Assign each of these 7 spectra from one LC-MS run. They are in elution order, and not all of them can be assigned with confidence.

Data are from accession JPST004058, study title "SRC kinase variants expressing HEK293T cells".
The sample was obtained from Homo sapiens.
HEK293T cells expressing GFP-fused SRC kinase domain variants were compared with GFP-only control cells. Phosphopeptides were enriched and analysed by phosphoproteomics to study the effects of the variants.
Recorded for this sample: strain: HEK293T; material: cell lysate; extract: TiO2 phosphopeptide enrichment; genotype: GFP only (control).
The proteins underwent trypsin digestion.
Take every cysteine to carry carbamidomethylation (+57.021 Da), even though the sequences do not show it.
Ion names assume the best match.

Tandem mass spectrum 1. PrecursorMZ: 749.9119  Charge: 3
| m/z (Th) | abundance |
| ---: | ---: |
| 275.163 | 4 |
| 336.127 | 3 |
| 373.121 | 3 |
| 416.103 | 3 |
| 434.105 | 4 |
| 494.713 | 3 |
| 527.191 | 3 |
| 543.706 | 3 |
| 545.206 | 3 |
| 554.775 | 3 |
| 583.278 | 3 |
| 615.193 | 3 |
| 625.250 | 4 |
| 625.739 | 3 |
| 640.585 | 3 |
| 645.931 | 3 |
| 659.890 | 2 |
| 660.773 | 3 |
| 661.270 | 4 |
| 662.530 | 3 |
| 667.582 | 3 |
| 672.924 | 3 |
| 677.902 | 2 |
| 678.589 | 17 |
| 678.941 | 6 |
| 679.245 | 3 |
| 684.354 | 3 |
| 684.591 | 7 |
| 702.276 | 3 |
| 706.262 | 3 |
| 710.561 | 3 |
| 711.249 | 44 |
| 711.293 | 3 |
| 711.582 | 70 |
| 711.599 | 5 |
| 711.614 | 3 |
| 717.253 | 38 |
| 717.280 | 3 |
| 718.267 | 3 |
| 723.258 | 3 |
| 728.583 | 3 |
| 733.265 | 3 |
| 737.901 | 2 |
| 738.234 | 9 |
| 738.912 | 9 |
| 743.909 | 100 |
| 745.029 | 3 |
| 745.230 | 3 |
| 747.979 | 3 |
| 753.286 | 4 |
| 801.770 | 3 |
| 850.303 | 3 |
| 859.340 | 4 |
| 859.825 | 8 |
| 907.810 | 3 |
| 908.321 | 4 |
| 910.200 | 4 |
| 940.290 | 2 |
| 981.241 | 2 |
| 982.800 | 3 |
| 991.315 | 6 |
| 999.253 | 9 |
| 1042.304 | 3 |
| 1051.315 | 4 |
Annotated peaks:
543.706  y(9)^2
625.250  y(10)^2
718.267  y(12)^2
801.770  y(13)^2
907.810  y(15)^2
991.315  y(16)^2
434.105  b(3)
999.253  b(8)
1051.315  b(17)^2
494.713  y(9)-98^2
982.800  y(16)-17^2
336.127  b(3)-98
416.103  b(3)-18
910.200  b(7)-18
981.241  b(8)-18
1042.304  b(17)-18^2
717.253  precursor-98^3
743.909  precursor-18^3
ID: EHS(ph)PDS(ph)DAYNS(ph)GDDKNEK (0.50)

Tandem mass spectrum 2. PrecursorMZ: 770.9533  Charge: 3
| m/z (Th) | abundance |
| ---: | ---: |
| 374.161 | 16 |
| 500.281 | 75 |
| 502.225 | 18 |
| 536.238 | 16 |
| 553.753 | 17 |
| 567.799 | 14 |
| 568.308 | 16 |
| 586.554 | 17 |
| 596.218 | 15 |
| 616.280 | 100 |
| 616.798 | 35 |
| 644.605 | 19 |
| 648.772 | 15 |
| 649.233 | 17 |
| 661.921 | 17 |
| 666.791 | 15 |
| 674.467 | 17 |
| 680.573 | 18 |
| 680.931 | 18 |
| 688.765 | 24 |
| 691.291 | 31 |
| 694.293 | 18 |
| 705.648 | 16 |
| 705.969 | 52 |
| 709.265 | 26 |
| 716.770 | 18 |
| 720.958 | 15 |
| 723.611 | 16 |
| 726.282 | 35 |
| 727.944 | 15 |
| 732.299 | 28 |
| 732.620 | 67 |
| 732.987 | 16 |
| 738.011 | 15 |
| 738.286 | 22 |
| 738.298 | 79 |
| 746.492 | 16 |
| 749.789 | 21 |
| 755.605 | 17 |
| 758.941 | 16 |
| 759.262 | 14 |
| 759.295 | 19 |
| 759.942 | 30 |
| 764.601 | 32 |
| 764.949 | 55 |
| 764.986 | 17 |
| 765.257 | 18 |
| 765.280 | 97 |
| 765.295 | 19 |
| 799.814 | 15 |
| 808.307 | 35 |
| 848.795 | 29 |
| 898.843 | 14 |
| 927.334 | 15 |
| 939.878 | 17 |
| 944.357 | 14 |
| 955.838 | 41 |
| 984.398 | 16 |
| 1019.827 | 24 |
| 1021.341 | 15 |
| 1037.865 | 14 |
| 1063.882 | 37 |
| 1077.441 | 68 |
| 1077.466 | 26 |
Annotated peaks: no ion series assigned
ID: no peptide assigned

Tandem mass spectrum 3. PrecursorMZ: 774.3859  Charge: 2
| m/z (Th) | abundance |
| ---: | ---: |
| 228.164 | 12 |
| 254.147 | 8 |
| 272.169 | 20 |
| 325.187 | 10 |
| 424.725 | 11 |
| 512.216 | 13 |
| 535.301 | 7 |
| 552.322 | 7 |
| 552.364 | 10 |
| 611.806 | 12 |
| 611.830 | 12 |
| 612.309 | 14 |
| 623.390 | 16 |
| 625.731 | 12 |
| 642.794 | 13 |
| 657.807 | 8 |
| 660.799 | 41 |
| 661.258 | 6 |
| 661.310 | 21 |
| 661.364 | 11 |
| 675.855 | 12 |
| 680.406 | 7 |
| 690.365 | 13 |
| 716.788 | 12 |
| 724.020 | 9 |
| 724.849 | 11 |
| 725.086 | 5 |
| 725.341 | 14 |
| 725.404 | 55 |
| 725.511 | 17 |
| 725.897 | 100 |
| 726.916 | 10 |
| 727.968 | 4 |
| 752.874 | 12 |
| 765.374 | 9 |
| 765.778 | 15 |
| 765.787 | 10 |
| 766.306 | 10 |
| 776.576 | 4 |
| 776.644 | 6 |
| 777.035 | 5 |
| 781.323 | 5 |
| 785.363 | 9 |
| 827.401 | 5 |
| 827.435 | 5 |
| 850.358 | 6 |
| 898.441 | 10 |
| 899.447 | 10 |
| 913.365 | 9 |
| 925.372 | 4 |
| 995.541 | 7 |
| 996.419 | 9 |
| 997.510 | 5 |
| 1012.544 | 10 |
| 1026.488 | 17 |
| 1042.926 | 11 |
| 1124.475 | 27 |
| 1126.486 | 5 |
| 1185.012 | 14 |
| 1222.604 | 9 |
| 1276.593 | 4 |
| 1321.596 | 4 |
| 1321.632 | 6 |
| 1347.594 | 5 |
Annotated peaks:
272.169  y(2)
925.372  y(9)
996.419  y(10)
1124.475  y(12)
660.799  y(14)^2
724.849  y(15)^2
623.390  b(7)
680.406  b(8)
1012.544  b(12)
1276.593  b(14)
850.358  y(8)-18
827.401  y(9)-98
898.441  y(10)-98
1026.488  y(12)-98
1222.604  y(14)-98
611.806  y(14)-98^2
675.855  y(15)-98^2
725.404  precursor-98^2
765.374  precursor-18^2
325.187  int(PVGA)
612.309  y(14)-98^2+i
899.447  y(10)-98+i
ID: VKPVGAAGGSSTPS(ph)PR (0.95)

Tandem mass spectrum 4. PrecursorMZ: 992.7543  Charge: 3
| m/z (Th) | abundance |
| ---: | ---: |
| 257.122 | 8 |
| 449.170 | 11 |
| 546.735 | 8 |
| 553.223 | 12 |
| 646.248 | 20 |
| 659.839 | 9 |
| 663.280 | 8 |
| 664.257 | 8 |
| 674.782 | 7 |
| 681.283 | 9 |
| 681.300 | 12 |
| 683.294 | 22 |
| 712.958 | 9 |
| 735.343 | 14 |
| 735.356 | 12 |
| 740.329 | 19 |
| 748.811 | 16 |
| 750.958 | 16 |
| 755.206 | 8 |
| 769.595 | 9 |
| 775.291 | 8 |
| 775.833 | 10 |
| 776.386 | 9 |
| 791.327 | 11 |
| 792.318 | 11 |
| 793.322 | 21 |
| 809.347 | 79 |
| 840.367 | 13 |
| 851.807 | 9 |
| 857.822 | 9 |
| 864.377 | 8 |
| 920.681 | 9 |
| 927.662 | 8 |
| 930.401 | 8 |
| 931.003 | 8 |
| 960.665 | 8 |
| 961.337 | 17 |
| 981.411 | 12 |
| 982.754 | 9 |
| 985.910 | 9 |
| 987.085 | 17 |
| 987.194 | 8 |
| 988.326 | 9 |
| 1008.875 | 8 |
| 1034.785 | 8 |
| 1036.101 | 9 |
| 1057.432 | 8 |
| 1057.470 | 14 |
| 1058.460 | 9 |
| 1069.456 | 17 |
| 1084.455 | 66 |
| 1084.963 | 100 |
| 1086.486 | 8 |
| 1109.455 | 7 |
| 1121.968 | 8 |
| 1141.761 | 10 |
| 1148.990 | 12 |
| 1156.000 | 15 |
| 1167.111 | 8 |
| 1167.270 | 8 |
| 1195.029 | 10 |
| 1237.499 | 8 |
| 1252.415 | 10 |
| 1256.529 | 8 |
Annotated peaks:
735.343  y(8)
864.377  y(9)
1109.455  y(11)
683.294  y(13)^2
775.833  y(15)^2
1084.455  y(20)^2
553.223  b(5)
681.283  b(6)
809.347  b(7)
1069.456  b(9)
674.782  y(13)-17^2
449.170  b(4)-17
663.280  b(6)-18
664.257  b(6)-17
791.327  b(7)-18
792.318  b(7)-17
987.085  precursor-17^3
1084.963  y(20)^2+i
ID: QSSYSQQPYNN(deam)QGQQQNMESSGSQGGR (0.45); QSSYSQQPYN(deam)NQGQQQNMESSGSQGGR (0.35)
Positional isomers that this scan does not fully resolve.

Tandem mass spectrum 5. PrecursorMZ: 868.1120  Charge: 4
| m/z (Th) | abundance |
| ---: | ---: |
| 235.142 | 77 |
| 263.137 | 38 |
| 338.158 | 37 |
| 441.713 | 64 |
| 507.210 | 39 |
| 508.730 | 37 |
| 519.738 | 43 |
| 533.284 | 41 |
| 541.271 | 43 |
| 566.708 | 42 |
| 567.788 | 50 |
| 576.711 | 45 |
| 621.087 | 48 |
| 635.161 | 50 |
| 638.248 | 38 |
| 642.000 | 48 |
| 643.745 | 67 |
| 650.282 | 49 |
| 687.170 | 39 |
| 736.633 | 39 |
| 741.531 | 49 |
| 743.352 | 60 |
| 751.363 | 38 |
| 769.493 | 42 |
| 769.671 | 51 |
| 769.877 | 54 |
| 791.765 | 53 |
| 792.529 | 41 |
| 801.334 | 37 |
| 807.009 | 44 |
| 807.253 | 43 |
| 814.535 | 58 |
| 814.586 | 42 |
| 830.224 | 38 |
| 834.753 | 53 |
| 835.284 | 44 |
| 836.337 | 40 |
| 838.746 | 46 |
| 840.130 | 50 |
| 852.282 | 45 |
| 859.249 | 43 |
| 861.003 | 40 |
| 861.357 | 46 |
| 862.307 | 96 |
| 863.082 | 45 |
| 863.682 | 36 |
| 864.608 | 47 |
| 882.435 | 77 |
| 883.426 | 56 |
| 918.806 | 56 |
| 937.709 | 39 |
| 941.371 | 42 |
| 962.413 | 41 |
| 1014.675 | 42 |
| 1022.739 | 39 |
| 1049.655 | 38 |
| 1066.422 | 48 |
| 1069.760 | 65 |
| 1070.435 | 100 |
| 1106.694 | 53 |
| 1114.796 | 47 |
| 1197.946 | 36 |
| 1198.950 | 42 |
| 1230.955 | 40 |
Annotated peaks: no ion series assigned
ID: no reliable match

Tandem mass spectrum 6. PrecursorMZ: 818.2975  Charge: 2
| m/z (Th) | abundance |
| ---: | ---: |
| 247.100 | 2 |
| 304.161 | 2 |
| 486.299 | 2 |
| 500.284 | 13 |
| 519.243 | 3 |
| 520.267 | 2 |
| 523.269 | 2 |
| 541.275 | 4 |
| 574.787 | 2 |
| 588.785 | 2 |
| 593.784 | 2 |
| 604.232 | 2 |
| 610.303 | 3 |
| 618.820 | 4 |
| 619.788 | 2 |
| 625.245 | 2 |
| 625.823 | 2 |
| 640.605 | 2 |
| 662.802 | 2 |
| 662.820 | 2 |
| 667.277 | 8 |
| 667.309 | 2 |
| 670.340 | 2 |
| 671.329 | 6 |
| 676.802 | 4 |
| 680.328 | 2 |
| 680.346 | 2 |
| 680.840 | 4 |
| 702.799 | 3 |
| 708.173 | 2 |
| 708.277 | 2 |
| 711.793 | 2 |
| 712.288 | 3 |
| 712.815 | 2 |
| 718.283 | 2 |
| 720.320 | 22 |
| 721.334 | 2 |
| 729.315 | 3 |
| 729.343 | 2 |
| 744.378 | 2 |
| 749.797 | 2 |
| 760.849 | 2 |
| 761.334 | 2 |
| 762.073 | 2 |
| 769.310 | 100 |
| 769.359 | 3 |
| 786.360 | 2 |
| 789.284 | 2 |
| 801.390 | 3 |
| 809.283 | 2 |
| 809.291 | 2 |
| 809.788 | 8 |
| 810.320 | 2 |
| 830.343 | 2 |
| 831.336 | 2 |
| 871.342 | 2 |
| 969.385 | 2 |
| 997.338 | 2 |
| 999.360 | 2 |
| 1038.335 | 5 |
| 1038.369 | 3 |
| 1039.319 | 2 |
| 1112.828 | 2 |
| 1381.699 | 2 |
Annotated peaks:
304.161  y(2)
500.284  y(4)
667.277  y(5)
830.343  y(6)
997.338  y(7)
711.793  y(11)-98^2
541.275  b(5)-98
708.277  b(6)-98
871.342  b(7)-98
1038.335  b(8)-98
769.310  precursor-98^2
809.291  precursor-18^2
809.788  precursor-17^2
712.288  y(11)-98^2+i
ID: DS(ph)RSLS(ph)YS(ph)PVER (0.60); DSRS(ph)LS(ph)YS(ph)PVER (0.35)
Positional isomers that this scan does not fully resolve.

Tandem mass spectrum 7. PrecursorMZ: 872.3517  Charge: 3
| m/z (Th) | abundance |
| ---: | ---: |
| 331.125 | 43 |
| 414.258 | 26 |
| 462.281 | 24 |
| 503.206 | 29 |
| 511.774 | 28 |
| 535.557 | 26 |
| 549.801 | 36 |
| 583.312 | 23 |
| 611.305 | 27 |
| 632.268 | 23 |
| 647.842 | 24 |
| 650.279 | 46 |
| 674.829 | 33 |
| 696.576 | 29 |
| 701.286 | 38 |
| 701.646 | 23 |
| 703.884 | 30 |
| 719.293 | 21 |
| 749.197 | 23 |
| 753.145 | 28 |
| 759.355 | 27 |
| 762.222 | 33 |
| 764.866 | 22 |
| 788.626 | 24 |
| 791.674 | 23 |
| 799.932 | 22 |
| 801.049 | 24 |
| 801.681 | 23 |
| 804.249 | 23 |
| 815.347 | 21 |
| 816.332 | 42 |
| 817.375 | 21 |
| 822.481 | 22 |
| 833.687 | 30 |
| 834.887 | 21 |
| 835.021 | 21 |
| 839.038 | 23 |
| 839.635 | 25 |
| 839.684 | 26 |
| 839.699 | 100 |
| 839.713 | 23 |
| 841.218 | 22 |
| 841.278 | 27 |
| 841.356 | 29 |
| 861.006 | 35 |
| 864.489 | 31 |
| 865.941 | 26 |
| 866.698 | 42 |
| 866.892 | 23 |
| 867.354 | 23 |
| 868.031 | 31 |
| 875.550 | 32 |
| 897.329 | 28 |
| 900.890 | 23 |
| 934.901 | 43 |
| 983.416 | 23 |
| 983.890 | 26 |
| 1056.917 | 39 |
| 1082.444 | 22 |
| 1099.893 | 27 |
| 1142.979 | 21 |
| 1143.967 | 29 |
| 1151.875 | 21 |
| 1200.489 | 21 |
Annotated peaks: no ion series assigned
ID: no peptide assigned